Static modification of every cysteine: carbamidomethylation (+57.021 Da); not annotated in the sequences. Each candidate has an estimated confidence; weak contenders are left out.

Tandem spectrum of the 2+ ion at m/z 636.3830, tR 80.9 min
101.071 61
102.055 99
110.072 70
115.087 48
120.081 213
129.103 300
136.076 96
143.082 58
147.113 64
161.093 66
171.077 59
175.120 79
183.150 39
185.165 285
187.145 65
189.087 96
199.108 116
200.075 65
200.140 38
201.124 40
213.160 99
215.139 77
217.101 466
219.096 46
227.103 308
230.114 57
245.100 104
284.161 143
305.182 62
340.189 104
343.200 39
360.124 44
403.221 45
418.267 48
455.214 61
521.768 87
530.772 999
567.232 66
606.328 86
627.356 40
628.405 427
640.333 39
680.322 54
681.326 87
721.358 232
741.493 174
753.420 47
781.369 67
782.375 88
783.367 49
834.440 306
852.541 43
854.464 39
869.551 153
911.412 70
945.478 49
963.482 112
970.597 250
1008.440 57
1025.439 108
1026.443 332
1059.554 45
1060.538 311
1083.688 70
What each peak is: 147.11 y1 +K, 305.18 y3 +GT, 418.27 y4 +L, 628.41 y6 +PL, 741.49 y7 +I, 869.55 y8 +Q, 970.60 y9 +T, 1083.69 y10 +L, 189.09 b2 +ST, 403.22 b4 +LT, 129.10 y1-H2O, 171.08 b2-H2O, 284.16 b3-H2O, 161.09 a2, 343.20 LTQ internal, 101.07 imm Q
Best candidate: STLTQIPLLGTK
Match confidence: 0.99
Modified residues: none; Molecular formula: C57H102N14O18; Theoretical neutral mass: 1270.7497 Da; Error: +1.4 ppm; Matched intensity: 25%; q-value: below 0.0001; Measured neutral mass: 1270.751 Da; Order not shown by the fragments: S1-T2, P7-L8, G10-T11

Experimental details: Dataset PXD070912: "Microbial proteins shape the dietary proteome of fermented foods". The sample: material: tempeh; extract: SDS lysate, S-Trap tryptic peptides. enzyme=trypsin. The fragmentation method was HCD, and the measurements were made on Orbitrap Exploris 480.